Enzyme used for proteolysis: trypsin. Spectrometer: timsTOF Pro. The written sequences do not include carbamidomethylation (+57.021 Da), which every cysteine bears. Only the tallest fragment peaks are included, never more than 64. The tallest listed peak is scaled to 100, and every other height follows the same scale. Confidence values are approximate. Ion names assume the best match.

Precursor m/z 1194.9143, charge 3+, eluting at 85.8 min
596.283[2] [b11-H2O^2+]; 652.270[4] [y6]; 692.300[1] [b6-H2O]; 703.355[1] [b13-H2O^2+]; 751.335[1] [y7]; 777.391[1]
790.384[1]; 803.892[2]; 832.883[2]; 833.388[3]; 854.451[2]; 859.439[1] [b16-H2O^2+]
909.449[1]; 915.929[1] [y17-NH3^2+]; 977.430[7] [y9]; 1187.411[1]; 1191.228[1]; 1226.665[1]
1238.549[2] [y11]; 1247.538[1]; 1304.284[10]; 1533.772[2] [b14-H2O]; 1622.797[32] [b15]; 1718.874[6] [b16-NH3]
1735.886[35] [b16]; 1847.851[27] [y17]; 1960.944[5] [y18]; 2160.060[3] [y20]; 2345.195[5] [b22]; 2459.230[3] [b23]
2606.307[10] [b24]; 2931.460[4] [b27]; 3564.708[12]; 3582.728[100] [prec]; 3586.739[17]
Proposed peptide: NHLESEPISTTITQAIPSPTNLNFPEVGSDSMR [0.90]
Modified residues: none
Cleavages seen: 8 of 32
Source protein: Fibronectin (LOC113044581, A0A6P6JL26)
Residues: 1252-1284
Neutral mass: 3581.721 Da
Residues whose order the peaks leave open: N1-T13, Q14-A15, P17-L22, P25-E26, G28-R33